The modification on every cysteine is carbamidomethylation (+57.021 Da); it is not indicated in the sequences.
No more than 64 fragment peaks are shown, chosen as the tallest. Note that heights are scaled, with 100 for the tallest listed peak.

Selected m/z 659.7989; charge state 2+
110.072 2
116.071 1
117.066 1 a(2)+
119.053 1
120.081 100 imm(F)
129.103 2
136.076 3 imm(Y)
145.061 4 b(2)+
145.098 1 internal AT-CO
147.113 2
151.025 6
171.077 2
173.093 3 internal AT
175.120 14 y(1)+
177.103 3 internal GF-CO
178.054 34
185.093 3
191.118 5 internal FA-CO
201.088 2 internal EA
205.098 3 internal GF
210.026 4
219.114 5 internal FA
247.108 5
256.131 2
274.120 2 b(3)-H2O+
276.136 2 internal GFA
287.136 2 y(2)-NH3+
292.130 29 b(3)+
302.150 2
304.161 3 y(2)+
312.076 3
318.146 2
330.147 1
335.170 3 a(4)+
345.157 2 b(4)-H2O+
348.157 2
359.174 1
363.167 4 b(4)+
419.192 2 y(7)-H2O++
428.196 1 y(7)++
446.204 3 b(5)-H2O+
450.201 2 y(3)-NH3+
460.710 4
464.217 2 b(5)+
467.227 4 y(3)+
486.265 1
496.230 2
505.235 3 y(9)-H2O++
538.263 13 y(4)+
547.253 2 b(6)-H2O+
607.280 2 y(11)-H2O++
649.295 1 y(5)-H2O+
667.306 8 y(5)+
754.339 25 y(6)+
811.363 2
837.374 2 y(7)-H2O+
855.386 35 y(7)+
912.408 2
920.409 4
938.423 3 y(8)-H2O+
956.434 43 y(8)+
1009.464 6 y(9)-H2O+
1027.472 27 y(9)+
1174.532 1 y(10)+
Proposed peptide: SGFATTSEAYER
ID confidence: 99%
Elemental formula: C56H83N15O22; Precursor error: -0.4 ppm; Backbone bonds with an ion: 10 of 11; Protein: Chromosome 4, complete genome (FG09688.1, A0A098DTE3); Position in protein: 248-259; Organism: Gibberella zeae; Order not shown by the fragments: S1-G2

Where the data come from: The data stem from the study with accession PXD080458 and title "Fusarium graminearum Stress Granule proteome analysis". Source species: Fusarium graminearum. Recorded for this sample: extract: stress granule-enriched fraction. Peptides were produced with trypsin as the protease. Acquisition was done on Q Exactive.